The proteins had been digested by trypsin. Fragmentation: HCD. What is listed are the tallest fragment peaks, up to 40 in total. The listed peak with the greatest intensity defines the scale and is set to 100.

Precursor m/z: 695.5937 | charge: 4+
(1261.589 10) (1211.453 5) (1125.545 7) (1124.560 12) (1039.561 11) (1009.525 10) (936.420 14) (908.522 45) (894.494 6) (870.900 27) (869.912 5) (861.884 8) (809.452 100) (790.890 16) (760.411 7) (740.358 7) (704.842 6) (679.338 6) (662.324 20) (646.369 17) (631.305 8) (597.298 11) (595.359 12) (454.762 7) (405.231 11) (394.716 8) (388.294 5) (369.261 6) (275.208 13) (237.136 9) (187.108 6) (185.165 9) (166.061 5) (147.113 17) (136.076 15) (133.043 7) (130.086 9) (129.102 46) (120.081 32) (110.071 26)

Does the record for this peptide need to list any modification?
Yes, it has carbamidomethylation on C10 and deamidation on N16.

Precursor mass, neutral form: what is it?
Computed: 2778.346 Da. Method: (m/z − 1.00728) × 4.

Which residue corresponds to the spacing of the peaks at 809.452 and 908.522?
The residue matching the gap of 99.070 is valine (V), residue mass 99.068.

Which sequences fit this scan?
LVRPEVDVMC[Carbamidomethyl]TAFHDN[Deamidated]EETFLKK (confidence 98%)

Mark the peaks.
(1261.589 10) [n/a] (1211.453 5) [n/a] (1125.545 7) [n/a] (1124.560 12) [y9] (1039.561 11) [b9] (1009.525 10) [y8] (936.420 14) [y15++] (908.522 45) [b8] (894.494 6) [y7] (870.900 27) [y14++] (869.912 5) [n/a] (861.884 8) [y14-H2O++] (809.452 100) [b7] (790.890 16) [y13++] (760.411 7) [n/a] (740.358 7) [y12++] (704.842 6) [y11++] (679.338 6) [n/a] (662.324 20) [n/a] (646.369 17) [n/a] (631.305 8) [y10++] (597.298 11) [n/a] (595.359 12) [b5] (454.762 7) [b8++] (405.231 11) [b7++] (394.716 8) [n/a] (388.294 5) [y3] (369.261 6) [b3] (275.208 13) [y2] (237.136 9) [n/a] (187.108 6) [n/a] (185.165 9) [a2] (166.061 5) [n/a] (147.113 17) [y1] (136.076 15) [n/a] (133.043 7) [imm C(cam)] (130.086 9) [y1-NH3] (129.102 46) [y1-H2O] (120.081 32) [imm F] (110.071 26) [imm H]

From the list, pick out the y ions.
y1, y2, y3, y7, y8, y9, y10, y11, y12, y13, y14 and y15.

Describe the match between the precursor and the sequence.
By calculation the m/z is 695.5912, which means an error of +3.6 ppm.